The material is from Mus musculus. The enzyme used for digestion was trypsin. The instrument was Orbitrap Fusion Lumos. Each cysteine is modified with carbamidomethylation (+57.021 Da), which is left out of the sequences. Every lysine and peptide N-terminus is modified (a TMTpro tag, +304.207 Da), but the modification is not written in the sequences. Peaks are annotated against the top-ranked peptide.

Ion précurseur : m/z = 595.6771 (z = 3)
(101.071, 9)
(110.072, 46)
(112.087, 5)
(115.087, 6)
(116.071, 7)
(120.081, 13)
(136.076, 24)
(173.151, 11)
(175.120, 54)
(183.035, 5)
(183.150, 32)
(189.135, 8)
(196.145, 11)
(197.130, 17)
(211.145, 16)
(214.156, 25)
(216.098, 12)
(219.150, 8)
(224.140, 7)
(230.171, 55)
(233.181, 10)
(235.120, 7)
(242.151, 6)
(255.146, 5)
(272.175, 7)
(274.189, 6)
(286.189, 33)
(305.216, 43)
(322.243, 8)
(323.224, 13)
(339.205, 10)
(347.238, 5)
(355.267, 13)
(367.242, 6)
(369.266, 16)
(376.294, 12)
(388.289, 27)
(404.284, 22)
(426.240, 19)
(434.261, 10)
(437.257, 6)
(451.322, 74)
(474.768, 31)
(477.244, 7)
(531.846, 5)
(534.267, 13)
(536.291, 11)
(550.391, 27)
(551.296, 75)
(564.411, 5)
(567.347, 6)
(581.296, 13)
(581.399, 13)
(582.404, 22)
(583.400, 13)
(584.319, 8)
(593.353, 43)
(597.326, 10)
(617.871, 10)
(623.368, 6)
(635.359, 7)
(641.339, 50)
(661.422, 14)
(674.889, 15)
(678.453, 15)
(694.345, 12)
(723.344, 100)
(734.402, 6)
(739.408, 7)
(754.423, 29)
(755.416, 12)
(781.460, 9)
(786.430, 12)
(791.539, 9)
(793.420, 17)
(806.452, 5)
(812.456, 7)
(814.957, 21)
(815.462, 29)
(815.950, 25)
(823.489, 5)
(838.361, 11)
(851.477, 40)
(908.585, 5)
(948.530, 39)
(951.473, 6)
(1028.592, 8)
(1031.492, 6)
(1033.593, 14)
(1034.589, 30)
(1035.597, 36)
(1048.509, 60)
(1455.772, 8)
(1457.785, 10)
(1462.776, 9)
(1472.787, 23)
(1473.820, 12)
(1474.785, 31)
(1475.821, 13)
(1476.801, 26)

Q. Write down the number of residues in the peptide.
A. The peptide is 10 residues long.

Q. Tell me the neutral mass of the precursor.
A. 1784.009 Da, calculated as (m/z − 1.00728) × 3.

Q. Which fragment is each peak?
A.
175.12  y1 +R
274.19  y2 +V
437.26  y3 +Y
551.30  y4 +N
723.34  y6 +GD
1048.51  y9 +PID
369.27  b1++ +K
531.85  b4++ +PID
617.87  b6++ +GD
674.89  b7++ +N
534.27  y4-NH3
1031.49  y9-NH3
112.09  imm R-NH3
136.08  imm Y
305.22  cleaved tag

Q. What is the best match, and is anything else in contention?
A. KPIDGDNYVR (confidence 0.99)

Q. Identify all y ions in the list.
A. y1, y2, y3, y4, y6 and y9.